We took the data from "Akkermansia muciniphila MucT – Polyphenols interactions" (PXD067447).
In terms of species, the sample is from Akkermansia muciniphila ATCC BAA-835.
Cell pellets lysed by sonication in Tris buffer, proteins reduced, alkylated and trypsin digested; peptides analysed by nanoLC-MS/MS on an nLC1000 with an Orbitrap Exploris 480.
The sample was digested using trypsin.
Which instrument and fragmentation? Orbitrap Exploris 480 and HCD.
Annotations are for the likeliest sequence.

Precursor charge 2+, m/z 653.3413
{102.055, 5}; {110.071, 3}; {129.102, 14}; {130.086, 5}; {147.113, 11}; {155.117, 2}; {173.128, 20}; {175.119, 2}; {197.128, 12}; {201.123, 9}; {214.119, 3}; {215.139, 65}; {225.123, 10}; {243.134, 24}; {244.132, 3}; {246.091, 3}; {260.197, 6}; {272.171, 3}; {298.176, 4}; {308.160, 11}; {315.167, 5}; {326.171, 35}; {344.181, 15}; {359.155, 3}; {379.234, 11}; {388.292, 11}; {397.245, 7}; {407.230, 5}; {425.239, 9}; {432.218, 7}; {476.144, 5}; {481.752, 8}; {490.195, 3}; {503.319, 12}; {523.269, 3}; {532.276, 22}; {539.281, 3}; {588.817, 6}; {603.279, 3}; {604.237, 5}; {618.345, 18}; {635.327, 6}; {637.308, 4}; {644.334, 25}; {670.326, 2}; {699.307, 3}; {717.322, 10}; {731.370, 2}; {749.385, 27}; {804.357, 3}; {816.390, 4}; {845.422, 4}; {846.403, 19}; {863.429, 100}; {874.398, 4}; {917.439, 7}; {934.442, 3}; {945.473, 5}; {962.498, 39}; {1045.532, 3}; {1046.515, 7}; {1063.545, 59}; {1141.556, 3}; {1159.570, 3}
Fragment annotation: 147.113 (y1); 260.197 (y2); 388.292 (y3); 503.319 (y4); 618.345 (y5); 749.385 (y6); 863.429 (y7); 432.218 (y7²⁺); 962.498 (y8); 481.752 (y8²⁺); 1063.545 (y9); 532.276 (y9²⁺); 588.817 (y10²⁺); 243.134 (b2); 344.181 (b3); 1159.570 (b10); 129.102 (y1-H2O); 130.086 (y1-NH3); 731.370 (y6-H2O); 845.422 (y7-H2O); 846.403 (y7-NH3); 945.473 (y8-NH3); 1045.532 (y9-H2O); 1046.515 (y9-NH3); 523.269 (y9-H2O²⁺); 225.123 (b2-H2O); 326.171 (b3-H2O); 425.239 (b4-H2O); 539.281 (b5-H2O); 670.326 (b6-H2O); 1141.556 (b10-H2O); 102.055 (a1); 215.139 (a2); 644.334 (precursor-H2O²⁺); 173.128 (int TV-CO); 201.123 (int TV); 214.119 (int VN); 246.091 (int NM); 315.167 (int TVN); 359.155 (int DDK); 476.144 (int NMDD); 490.195 (int MDDK)
Proposed sequence: ELTVNMDDKLK (confidence 99%)
Monoisotopic mass: 1304.6646 Da
Precursor mass error: +2.6 ppm
Cleavages seen: 10 of 10
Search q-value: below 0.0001
Source protein: Non-specific serine/threonine protein kinase (Amuc_1769, B2UMN1)
Location: 554-564
Taxon: Akkermansia muciniphila
Order not fixed by the main ion series: none